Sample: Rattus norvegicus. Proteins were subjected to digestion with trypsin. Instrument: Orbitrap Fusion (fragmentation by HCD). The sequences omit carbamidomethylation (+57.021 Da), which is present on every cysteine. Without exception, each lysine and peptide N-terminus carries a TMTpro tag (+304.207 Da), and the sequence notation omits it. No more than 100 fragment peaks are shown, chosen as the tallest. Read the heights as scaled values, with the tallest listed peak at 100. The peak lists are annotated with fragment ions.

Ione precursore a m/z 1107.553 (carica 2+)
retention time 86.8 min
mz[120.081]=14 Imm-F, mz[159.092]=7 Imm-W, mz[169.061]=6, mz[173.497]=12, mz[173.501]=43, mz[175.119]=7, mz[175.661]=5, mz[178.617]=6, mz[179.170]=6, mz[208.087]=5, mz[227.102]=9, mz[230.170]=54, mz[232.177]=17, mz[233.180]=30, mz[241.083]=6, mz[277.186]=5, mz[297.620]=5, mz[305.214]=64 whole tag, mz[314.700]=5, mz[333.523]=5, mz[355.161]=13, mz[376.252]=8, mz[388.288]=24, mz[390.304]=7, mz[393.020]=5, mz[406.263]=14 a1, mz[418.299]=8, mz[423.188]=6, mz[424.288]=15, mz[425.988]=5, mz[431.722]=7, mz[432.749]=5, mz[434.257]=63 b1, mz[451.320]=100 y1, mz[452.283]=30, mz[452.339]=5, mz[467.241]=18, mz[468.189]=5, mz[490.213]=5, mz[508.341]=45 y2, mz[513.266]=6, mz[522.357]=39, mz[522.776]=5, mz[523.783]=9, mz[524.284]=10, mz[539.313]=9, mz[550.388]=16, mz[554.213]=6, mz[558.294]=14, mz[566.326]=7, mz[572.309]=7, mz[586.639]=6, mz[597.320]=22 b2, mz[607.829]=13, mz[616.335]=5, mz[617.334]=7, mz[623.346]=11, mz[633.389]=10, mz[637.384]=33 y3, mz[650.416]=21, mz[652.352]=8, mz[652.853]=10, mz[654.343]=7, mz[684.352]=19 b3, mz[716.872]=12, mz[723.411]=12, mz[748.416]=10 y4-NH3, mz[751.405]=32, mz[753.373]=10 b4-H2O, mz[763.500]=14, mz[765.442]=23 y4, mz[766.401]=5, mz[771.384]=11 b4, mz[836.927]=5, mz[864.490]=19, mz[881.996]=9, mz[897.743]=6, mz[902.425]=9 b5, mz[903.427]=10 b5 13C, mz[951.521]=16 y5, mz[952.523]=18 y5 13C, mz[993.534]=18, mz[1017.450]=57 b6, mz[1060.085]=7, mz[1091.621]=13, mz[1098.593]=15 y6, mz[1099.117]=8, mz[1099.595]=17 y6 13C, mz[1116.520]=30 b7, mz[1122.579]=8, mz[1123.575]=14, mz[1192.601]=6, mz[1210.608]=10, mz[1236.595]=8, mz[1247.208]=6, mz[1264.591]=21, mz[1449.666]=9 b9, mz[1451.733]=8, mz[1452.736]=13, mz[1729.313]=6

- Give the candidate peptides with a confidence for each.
  EYSSMDVFWQEGK (99%)
Probable co-eluting peptide: FGGGQLEESLELQAK [z=2] - y2 522.357, b3 566.326, b4 623.346, y3 650.416, b5 751.405, y4 763.500, b6 864.490, b7 993.534, b8 1122.579, b11 1451.733